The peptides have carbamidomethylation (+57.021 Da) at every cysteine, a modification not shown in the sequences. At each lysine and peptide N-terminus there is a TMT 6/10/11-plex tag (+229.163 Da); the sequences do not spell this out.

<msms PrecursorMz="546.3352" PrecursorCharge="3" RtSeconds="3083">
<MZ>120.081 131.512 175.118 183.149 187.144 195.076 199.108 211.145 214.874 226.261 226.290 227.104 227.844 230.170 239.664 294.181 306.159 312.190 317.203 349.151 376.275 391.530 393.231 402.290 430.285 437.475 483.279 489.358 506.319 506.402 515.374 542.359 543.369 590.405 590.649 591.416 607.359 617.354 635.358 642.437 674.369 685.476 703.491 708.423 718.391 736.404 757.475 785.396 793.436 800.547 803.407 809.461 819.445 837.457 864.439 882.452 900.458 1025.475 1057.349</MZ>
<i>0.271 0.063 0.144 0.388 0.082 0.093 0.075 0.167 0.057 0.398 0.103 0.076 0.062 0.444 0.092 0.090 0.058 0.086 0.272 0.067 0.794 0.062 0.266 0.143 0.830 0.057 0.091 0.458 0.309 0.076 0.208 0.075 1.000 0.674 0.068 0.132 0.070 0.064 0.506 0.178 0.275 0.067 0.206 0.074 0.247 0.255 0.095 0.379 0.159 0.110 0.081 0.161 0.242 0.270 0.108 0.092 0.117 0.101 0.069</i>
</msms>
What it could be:
- YIETTPLTIK	99%
Modified residues: only the fixed ones | Molecular formula: C71[13C]8H131N13[15N]2O21 | Precursor mass error: -0.9 ppm | Backbone bonds with an ion: 9 of 9 | Organism: Homo sapiens
Peak labels: 376.28 y1; 489.36 y2; 590.41 y3; 703.49 y4; 800.55 y5; 393.23 b1; 506.32 b2; 635.36 b3; 736.40 b4; 837.46 b5; 685.48 y4-H2O; 617.35 b3-H2O; 718.39 b4-H2O; 819.45 b5-H2O; 607.36 a3; 809.46 a5; 294.18 int(TPL-H2O); 312.19 int(TPL); 230.17 cleaved tag

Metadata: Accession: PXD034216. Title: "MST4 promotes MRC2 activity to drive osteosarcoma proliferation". Sample origin: Homo sapiens. Conditions of this sample: strain: SaOS-2; material: osteosarcoma cells; tmt mix: MST4 overexpression and empty vector control, three replicates each. The sample was digested using trypsin. MS2 spectra: HCD, acquired on Orbitrap Fusion.